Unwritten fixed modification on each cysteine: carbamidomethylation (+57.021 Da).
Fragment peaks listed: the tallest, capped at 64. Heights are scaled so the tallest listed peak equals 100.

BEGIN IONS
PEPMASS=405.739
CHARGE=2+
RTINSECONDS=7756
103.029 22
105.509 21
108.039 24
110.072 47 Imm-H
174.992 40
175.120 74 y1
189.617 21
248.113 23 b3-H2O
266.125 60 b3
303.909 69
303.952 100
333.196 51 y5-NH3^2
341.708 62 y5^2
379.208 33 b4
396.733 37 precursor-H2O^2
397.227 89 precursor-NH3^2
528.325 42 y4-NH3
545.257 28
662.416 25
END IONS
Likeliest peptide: GAHLTRR
Confidence: 0.98
Close rivals: none
Molecular formula: C33H59N15O9 | Calculated mass: 809.4620 Da | Share of listed intensity explained: 60% | Measured neutral mass: 809.463 Da

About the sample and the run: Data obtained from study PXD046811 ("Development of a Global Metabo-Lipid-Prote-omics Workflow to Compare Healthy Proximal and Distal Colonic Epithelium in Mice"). The sample was sourced from Mus musculus. Recorded for this sample: genotype: wild type; health: healthy. The digest was prepared with trypsin. The instrument in this experiment was Q Exactive HF-X; ions were fragmented by HCD.